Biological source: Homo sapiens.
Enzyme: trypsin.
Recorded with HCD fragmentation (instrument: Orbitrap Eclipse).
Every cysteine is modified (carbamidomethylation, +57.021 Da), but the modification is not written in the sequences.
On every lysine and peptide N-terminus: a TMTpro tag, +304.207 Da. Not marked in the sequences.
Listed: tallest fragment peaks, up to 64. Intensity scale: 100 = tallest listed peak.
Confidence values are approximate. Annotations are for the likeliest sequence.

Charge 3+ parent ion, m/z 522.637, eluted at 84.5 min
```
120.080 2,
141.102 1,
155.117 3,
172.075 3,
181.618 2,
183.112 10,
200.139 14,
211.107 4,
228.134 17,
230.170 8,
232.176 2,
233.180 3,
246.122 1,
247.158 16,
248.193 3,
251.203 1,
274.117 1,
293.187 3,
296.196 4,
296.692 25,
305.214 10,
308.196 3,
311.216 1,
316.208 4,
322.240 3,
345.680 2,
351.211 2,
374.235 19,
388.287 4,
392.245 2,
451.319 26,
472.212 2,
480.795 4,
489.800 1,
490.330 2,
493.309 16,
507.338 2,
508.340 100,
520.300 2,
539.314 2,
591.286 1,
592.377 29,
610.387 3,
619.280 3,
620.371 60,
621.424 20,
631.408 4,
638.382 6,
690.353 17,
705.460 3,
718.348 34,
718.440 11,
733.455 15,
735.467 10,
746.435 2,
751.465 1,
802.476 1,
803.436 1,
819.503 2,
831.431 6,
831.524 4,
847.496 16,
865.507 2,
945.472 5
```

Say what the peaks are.
451.32 [y1 +K], 508.34 [y2 +G], 621.42 [y3 +L], 311.22 [y3^2], 735.47 [y4 +N], 472.21 [b1 +S[Phospho]], 619.28 [b2 +F], 718.35 [b3 +V], 831.43 [b4 +L], 945.47 [b5 +N], 490.33 [y2-H2O], 718.44 [y4-NH3], 831.52 [y5-NH3], 620.37 [b3-H3PO4], 733.46 [b4-H3PO4], 847.50 [b5-H3PO4], 591.29 [a2], 690.35 [a3], 803.44 [a4], 200.14 [internal-LN-CO], 228.13 [internal-LN], 120.08 [imm(F)], 305.21 [cleaved tag]

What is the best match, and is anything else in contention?
S[Phospho]FVLNLGK
Estimated confidence: secure
Alternative assignments: nothing close

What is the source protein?
Galectin-1 (LGALS1, P09382), residues 30 to 37.

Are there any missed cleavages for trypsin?
The peptide contains none.

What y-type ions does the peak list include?
y1, y2, y3 and y4.